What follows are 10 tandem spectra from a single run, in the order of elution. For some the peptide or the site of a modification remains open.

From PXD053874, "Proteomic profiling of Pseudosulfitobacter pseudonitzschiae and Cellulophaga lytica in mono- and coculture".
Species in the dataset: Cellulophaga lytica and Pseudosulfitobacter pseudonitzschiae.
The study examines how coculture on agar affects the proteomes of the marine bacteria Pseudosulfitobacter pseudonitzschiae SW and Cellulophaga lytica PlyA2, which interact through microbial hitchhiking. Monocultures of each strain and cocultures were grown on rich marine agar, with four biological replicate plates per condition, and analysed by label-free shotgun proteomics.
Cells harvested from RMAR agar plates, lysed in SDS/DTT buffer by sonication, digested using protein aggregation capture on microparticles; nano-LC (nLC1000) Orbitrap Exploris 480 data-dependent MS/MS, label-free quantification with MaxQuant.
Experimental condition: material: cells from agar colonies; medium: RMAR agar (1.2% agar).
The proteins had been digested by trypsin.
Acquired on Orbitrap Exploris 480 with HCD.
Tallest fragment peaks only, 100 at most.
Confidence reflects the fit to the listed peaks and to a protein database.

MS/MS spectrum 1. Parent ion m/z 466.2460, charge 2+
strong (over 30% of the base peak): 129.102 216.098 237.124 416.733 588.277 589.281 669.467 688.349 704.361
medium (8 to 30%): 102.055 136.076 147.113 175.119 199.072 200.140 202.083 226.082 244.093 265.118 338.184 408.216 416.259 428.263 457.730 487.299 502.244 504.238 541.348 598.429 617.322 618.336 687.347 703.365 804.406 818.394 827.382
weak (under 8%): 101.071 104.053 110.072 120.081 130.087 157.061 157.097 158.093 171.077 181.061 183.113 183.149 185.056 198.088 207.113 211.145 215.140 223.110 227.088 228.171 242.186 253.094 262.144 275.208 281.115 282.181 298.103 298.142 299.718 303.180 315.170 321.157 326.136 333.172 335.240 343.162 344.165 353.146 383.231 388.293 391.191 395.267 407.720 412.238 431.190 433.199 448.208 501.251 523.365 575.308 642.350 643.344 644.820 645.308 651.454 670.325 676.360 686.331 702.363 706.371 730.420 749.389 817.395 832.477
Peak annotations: y1 +K 147.113, y2 +D 262.144, y3 +A 333.172, y5 +GN 504.238, y6 +I 617.322, y7 +L 730.420, b2 +SN 202.083, b3 +L 315.170, y1-H2O 129.102, y1-NH3 130.087, b2-NH3 185.056, b3-NH3 298.142, prec-NH3^2 457.730
Call: SNLIGNADK (75%) or something unlisted (25%)
Measured neutral mass: 930.477 Da
Likely co-fragmented peptide: QDAMALQR, charge 2, m/z 466.73; its peaks: y1 175.119, b2 244.093, y2 303.180, y3 416.259, y4 487.299, y5 618.336, y7 804.406

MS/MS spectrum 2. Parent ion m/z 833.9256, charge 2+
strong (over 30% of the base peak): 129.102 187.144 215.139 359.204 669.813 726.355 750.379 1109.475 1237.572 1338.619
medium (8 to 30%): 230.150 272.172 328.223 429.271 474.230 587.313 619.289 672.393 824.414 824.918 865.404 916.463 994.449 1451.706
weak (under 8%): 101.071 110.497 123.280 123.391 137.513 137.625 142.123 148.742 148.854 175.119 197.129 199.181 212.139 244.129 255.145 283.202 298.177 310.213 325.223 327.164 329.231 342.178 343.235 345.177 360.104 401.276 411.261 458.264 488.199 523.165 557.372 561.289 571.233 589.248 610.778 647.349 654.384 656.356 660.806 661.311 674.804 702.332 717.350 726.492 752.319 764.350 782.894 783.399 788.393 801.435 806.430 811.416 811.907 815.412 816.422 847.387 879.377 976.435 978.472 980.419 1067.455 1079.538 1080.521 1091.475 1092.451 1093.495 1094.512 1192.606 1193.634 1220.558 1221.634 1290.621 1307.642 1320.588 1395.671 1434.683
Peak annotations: nothing assigned
Call: unidentified
Measured neutral mass: 1665.837 Da

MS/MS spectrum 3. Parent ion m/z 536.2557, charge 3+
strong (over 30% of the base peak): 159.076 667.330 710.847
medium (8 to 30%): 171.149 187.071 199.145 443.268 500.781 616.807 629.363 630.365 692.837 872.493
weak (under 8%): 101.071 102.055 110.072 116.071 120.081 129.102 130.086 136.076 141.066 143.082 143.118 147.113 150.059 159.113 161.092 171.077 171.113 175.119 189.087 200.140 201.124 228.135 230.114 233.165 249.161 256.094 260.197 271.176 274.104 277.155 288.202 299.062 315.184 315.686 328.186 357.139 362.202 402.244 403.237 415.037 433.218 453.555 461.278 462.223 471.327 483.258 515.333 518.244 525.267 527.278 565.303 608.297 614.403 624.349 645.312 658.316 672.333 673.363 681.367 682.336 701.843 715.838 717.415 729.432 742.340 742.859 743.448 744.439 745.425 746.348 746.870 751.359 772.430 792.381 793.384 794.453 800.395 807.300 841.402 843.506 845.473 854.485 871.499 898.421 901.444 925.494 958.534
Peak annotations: nothing assigned
Call: not identified
Measured neutral mass: 1605.745 Da

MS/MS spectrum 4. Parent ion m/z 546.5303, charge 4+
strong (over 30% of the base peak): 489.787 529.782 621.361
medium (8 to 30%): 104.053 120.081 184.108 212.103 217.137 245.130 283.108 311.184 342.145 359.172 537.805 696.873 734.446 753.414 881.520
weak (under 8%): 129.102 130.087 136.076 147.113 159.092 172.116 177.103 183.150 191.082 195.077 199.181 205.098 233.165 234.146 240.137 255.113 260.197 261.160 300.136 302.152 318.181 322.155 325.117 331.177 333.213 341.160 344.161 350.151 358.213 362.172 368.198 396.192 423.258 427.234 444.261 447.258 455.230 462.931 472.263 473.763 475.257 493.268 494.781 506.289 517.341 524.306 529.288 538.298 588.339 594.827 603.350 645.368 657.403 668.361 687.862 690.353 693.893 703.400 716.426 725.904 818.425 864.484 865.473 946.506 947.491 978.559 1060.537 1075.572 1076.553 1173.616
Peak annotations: y1 +K 147.113, y3 +IY 423.258, y8^2 455.230, y18^3 690.353, b2 +LM 245.130, b3 +N 359.172, b4 +I 472.263, y1-H2O 129.102, y1-NH3 130.087, y7-NH3^2 396.192, b3-H2O 341.160, b3-NH3 342.145, a2 217.137, a3 331.177, a4 444.261, Imm-M 104.053, Imm-Y 136.076
Call: LMNIAVKENEMTVDNGIYK at M+1 (25%) or YWADNFPFIDKEGKPVTR (15%) or something unlisted (60%)
Measured neutral mass: 2182.092 Da (M+1 peak)

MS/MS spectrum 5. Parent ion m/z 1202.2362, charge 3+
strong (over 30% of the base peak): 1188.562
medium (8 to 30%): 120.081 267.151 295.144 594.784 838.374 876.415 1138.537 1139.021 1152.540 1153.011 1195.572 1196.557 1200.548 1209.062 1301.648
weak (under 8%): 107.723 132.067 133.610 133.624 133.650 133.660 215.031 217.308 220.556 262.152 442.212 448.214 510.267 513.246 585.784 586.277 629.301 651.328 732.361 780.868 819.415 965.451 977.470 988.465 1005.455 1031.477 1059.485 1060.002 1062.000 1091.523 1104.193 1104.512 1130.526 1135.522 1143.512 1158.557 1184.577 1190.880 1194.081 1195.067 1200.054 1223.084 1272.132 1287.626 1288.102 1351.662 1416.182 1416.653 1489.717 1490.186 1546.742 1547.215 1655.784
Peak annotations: nothing assigned
Call: unassigned
Measured neutral mass: 3603.687 Da

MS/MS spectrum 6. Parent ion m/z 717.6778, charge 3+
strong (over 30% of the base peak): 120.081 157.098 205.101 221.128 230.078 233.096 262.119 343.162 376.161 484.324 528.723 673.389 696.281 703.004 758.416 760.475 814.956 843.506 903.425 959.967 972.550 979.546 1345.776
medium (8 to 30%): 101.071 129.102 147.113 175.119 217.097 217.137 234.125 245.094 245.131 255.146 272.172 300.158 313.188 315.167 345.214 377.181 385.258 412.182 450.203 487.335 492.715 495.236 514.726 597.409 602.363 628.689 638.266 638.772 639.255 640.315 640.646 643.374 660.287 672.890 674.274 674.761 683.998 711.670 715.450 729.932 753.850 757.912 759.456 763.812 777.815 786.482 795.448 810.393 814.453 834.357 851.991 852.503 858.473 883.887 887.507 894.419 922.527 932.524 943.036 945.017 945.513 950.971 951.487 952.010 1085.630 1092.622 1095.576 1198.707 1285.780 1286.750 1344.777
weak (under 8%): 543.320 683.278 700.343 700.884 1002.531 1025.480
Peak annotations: nothing assigned
Call: unknown
Measured neutral mass: 2150.012 Da

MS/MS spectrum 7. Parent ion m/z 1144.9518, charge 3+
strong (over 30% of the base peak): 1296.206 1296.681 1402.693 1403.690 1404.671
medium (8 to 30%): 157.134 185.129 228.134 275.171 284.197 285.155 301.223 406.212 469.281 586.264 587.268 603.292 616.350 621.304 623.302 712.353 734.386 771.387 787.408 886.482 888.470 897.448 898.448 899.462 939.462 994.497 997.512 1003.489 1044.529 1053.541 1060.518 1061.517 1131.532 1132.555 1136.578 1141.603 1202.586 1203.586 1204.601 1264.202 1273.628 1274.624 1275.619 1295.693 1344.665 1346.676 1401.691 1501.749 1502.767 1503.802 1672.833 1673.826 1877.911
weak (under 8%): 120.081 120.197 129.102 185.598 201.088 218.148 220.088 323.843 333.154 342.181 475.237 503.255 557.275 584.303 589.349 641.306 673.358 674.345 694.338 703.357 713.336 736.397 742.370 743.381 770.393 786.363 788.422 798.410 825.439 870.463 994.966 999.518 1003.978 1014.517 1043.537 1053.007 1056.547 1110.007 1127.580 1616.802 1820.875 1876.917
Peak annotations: nothing assigned
Call: no reliable match
Measured neutral mass: 3431.834 Da
Some peaks fit a peptide that may have been co-isolated: AIVQGFGNVGAAAAYYLSQMGAK, charge 2, m/z 1144.08; its peaks: b2 185.129, y2 218.148, y3 275.171, b3 284.197, y4 406.212, y6 621.304, y7 734.386, b8 787.408, b9 886.482, y8 897.448, y9 1060.518, y11 1202.586, y12 1273.628, y13 1344.665, y14 1401.691

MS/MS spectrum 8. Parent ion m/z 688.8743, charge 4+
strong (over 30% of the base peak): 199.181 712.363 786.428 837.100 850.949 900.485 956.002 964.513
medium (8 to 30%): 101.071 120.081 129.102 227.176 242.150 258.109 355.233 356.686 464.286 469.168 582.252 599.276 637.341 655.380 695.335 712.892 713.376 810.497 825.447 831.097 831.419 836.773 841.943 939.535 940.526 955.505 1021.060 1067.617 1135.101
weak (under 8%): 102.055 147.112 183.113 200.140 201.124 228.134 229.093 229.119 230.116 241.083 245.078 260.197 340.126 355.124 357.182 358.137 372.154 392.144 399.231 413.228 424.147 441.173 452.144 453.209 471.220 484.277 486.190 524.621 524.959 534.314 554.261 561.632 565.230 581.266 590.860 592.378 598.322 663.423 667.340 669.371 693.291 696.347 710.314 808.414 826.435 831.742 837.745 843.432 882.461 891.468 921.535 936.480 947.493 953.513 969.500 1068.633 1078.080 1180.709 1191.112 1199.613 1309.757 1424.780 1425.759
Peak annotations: nothing assigned
Call: none found
Measured neutral mass: 2751.468 Da

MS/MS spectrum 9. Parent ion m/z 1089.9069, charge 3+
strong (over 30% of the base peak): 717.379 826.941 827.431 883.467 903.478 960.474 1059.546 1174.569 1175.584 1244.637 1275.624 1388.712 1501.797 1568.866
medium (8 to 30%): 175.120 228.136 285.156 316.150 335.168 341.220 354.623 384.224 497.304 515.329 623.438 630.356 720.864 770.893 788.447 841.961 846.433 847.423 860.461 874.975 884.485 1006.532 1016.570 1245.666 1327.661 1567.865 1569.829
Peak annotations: nothing assigned
Call: none found
Measured neutral mass: 3266.699 Da

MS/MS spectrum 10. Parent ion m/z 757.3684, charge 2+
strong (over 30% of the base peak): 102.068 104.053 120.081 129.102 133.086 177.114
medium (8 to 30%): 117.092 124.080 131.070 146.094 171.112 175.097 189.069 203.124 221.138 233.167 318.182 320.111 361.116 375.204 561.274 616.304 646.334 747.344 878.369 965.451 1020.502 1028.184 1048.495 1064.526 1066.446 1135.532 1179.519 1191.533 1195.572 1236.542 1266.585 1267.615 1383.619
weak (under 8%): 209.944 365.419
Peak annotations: y11 1191.533, b11 1195.572
Call: KGHDPRVC[+71.0371]GSSGSR (55%) or something unlisted (45%)
Measured neutral mass: 1512.722 Da